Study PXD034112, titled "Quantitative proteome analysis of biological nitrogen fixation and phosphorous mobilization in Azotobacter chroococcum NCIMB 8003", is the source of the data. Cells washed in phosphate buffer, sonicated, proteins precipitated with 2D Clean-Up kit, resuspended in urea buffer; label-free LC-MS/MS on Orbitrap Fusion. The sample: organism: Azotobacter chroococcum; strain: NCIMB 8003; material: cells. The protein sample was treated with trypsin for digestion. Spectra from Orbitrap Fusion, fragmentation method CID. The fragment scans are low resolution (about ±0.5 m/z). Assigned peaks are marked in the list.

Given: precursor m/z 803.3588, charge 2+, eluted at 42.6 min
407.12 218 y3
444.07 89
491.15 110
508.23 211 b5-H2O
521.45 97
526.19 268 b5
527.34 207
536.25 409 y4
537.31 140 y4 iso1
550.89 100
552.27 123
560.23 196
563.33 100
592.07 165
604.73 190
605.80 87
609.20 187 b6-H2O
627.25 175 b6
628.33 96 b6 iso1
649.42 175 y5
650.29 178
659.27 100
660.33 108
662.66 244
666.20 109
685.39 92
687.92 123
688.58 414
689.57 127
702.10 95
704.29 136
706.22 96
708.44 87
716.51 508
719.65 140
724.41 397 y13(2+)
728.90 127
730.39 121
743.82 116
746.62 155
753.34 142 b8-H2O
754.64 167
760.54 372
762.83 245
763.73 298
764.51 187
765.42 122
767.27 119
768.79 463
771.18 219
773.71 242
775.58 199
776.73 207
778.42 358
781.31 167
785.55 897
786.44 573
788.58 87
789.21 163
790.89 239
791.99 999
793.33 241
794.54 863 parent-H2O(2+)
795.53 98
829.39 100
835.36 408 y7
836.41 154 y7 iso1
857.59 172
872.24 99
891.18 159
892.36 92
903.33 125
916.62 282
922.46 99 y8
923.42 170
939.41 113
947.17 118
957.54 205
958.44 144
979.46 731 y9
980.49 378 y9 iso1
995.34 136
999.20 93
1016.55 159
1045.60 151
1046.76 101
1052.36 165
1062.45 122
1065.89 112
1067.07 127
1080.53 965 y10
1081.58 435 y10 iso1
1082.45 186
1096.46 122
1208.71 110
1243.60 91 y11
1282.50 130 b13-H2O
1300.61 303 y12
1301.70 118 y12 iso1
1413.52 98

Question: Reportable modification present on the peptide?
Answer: Yes. On the peptide: oxidation on M3.

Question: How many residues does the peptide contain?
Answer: Residue count: 15.

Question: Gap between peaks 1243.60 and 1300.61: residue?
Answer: Gap 57.01: glycine (G), residue mass 57.02.

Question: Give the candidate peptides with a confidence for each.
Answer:
1) ASM(ox)GYTGSADIETMR - 0.99